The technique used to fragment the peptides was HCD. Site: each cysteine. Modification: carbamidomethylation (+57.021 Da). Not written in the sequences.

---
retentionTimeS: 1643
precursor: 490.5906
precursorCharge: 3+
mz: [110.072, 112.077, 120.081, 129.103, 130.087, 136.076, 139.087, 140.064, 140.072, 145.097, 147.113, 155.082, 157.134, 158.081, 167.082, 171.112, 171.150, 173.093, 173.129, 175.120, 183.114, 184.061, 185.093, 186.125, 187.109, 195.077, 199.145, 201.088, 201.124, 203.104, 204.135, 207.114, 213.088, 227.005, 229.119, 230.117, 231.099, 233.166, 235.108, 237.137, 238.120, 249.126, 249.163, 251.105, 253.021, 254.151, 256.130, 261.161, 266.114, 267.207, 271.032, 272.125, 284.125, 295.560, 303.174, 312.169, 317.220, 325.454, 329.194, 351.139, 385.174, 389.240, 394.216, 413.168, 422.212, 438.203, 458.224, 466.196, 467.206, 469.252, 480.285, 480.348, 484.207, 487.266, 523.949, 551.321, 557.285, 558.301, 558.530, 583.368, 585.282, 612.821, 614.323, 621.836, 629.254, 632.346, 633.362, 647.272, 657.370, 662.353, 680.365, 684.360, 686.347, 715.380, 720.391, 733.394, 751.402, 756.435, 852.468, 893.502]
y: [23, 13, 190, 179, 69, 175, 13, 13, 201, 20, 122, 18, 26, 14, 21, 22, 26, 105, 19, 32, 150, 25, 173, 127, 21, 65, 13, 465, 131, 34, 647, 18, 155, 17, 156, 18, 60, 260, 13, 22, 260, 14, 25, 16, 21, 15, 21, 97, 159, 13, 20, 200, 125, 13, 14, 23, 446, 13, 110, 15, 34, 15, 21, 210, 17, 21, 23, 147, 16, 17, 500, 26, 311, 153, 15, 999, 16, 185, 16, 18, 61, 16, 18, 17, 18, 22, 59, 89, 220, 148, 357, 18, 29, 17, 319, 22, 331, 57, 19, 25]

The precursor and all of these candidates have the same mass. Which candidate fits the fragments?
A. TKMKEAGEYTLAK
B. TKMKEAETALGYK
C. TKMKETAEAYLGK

It is C, TKMKETAEAYLGK. Ion matches (b and y): 1 for A, 3 for B and 7 for C.

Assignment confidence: 90%
Peaks accounted for: 129.103 y1-H2O, 130.087 y1-NH3, 136.076 immonium Y, 147.113 y1, 186.125 y2-H2O, 187.109 y2-NH3, 204.135 y2, 272.125 int(AEA), 317.220 y3, 480.285 y4, 551.321 y5, 662.353 y6-H2O, 680.365 y6, 733.394 y7-H2O, 751.402 y7